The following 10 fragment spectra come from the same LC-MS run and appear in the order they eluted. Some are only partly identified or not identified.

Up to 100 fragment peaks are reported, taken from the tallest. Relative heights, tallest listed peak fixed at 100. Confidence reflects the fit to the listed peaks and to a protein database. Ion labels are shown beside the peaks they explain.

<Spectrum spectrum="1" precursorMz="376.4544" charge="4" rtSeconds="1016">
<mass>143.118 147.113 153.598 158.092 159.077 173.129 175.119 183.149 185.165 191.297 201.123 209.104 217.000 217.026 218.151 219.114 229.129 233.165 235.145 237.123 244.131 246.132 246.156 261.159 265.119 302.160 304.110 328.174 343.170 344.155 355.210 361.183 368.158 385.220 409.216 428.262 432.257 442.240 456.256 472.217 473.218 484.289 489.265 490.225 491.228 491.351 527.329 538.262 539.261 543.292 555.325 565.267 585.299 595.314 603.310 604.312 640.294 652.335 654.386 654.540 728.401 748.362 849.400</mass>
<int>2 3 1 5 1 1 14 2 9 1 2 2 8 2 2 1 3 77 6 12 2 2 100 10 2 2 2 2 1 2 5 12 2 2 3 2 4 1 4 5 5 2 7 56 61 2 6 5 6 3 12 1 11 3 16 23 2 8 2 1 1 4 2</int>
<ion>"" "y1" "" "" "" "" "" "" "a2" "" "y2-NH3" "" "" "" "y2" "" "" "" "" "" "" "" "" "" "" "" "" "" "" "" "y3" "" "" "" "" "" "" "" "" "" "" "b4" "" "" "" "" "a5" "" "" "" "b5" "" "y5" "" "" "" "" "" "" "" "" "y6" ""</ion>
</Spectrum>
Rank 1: VIRDAVTYTEHAK (weak, 45%); or VLRDAVTYTEHAK (weak, 45%)
Mass alone cannot separate the I and L versions.

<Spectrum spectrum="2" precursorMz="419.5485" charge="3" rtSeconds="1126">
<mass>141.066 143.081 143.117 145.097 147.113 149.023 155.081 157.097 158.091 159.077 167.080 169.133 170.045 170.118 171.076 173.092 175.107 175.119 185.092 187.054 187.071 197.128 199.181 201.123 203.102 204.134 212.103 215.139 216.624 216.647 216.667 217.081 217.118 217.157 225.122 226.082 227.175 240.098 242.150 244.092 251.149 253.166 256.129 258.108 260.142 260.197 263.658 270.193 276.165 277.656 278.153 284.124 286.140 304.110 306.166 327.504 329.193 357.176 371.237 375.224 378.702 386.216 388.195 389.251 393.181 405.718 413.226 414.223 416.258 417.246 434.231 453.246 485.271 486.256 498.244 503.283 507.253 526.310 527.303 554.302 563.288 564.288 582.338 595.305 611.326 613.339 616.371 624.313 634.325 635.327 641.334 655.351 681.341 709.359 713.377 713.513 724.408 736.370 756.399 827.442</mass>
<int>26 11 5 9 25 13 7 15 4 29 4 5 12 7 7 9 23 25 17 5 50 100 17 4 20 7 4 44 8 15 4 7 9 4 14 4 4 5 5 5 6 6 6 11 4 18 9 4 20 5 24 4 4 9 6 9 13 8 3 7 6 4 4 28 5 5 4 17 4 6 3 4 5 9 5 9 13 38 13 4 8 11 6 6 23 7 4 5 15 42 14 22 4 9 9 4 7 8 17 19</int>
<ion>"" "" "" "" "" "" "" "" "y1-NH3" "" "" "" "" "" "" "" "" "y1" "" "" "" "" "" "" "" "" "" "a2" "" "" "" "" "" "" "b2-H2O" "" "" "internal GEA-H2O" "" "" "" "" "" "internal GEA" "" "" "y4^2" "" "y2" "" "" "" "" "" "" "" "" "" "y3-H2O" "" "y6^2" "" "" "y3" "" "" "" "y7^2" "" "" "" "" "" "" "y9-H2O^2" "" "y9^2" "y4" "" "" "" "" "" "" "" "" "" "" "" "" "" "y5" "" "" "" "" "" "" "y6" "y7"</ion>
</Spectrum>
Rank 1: EIGEATEHLTR selected as M+1 (very strong, 99%)
Bond coverage: 8 of 10

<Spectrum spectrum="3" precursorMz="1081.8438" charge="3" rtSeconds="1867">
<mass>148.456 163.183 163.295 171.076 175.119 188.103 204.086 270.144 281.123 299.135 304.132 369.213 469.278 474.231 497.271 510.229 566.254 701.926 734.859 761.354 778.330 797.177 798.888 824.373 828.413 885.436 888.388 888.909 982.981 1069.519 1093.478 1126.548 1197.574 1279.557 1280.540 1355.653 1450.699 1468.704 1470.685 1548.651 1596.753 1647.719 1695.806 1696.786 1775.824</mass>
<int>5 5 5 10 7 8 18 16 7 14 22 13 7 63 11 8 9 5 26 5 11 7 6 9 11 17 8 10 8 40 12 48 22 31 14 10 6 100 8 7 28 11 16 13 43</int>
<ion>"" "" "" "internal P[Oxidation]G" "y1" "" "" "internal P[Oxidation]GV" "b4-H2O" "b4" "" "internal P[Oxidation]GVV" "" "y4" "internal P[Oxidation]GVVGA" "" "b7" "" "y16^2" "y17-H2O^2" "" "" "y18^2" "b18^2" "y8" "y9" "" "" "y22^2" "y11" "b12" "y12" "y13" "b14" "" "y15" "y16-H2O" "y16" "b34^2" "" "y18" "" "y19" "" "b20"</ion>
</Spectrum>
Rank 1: GPSGPP[Oxidation]GP[Oxidation]DGNKGEP[Oxidation]GVVGAP[Oxidation]GTAGPSGPSGLP[Oxidation]GER (very weak, 30%); or GPSGP[Oxidation]P[Oxidation]GPDGNKGEP[Oxidation]GVVGAP[Oxidation]GTAGPSGPSGLP[Oxidation]GER (very weak, 5%)
These differ only in where the modification sits.

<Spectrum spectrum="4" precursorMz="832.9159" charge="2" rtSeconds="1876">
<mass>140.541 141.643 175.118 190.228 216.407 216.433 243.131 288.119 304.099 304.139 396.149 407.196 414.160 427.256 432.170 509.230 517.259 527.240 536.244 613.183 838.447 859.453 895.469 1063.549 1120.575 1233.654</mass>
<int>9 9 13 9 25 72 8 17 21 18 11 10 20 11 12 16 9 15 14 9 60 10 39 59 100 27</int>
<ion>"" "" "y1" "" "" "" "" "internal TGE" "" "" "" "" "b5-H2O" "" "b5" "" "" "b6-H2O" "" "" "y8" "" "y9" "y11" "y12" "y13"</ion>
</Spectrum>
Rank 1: GSTGEIGPAGPP[Oxidation]GP[Oxidation]P[Oxidation]GLR (very weak, 30%); or GSTGEIGPAGP[Oxidation]P[Oxidation]GPP[Oxidation]GLR (very weak, 5%)
These differ only in where the modification sits.

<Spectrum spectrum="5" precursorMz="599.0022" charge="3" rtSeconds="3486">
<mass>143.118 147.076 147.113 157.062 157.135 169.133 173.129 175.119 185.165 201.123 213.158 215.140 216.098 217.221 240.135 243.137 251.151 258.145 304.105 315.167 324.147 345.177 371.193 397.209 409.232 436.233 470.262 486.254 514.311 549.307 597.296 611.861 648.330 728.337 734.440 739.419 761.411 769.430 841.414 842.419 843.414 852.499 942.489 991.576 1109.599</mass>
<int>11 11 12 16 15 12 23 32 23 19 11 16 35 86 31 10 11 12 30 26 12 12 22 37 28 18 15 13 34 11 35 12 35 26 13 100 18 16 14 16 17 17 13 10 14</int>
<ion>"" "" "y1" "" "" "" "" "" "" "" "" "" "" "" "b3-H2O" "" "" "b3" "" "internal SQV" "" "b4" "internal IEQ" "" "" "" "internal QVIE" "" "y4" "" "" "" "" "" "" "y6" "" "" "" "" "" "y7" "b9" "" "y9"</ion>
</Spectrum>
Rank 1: GSISQVIEQLPQPNRK selected as M+1 (strong, 90%)
Bond coverage: 7 of 15

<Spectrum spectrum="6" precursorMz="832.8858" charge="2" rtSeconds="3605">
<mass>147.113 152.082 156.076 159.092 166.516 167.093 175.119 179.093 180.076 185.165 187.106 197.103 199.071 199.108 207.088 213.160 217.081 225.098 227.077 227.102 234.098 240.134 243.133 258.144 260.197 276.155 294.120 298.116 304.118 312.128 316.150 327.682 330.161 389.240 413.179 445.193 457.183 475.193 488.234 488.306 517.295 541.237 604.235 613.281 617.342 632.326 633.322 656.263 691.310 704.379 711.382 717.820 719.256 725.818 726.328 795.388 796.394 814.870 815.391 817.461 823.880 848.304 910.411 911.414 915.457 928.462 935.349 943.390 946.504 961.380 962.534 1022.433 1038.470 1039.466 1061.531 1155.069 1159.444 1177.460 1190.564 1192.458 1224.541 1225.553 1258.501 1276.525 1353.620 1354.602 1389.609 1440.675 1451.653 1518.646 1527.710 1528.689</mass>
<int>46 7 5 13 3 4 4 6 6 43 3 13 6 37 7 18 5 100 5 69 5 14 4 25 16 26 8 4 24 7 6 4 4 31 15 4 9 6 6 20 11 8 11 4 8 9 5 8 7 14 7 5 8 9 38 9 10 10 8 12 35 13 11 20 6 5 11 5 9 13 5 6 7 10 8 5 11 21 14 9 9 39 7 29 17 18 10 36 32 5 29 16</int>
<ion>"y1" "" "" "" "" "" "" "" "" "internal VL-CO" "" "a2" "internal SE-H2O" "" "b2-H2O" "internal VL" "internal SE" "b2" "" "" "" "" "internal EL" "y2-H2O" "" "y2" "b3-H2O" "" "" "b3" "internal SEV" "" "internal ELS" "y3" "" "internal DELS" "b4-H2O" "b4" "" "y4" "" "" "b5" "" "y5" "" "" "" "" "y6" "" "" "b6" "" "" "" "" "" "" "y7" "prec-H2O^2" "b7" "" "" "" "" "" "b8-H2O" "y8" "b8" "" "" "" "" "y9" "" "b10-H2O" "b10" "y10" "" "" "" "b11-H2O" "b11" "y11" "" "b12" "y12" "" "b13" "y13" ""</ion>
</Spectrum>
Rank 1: HSSYEDELSEVLEK (very strong, 99%)
Precursor mass error: -0.4 ppm; Bond coverage: 13 of 13

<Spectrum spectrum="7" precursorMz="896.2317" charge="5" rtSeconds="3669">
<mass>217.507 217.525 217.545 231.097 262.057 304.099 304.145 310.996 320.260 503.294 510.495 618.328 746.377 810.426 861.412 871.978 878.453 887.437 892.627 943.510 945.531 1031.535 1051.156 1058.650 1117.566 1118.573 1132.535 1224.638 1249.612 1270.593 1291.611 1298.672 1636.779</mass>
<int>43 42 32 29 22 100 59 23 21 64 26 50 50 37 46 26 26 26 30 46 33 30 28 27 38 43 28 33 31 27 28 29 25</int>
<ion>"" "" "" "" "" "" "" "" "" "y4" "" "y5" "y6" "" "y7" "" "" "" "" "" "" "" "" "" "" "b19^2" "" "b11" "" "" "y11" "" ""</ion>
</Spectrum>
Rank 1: LNEQGLRDIANTPHELYRN[Deamidated]NYATMRPDSTEIDQDTINR selected as M+2 (very weak, 35%); or LNEQGLRDIANTPHELYRNN[Deamidated]YATMRPDSTEIDQDTINR selected as M+2 (very weak, 20%)

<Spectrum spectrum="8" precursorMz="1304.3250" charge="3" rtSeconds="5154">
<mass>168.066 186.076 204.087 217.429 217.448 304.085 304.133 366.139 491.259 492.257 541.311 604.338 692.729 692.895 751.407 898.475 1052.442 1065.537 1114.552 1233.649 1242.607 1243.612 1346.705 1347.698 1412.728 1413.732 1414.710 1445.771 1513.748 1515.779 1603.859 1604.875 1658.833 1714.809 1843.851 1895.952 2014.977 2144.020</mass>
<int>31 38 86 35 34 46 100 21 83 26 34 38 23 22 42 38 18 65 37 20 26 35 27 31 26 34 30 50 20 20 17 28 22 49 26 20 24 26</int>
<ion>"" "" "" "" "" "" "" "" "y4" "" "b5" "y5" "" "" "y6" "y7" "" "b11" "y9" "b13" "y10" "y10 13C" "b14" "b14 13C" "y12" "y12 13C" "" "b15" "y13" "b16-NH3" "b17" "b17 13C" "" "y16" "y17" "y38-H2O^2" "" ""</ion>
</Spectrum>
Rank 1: VRVGEPGQAGNPALVSAYGAGLEGGSTGIQSEFFINTTR selected as M+3 (strong, 90%)
Bond coverage: 16 of 38

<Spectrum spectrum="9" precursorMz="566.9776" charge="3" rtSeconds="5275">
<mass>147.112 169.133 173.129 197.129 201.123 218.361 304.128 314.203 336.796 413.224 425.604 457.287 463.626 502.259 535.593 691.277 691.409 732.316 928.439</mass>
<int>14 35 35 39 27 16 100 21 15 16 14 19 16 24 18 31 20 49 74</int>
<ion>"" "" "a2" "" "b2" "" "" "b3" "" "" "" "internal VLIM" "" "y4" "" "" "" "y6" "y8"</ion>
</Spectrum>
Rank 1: TVLIMVIPVDDETPR selected as M+1 (strong, 90%)
Bond coverage: 5 of 14

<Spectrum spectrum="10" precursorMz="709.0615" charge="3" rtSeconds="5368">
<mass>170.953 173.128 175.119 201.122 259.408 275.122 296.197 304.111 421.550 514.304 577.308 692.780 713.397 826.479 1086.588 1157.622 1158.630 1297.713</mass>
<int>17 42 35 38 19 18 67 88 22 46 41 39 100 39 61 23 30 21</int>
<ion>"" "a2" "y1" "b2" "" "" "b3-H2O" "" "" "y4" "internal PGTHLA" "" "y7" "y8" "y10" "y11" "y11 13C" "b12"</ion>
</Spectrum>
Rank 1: ISLFPGTHLAPYLGAAPLER selected as M+2 (strong, 90%)
Bond coverage: 7 of 19

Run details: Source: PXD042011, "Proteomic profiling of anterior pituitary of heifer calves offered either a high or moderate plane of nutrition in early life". This one is from Bos taurus. Experimental condition: material: anterior pituitary; time: 21 weeks of age. Peptides were generated by digestion with trypsin. Fragmentation was carried out by HCD, with Q Exactive HF as the instrument.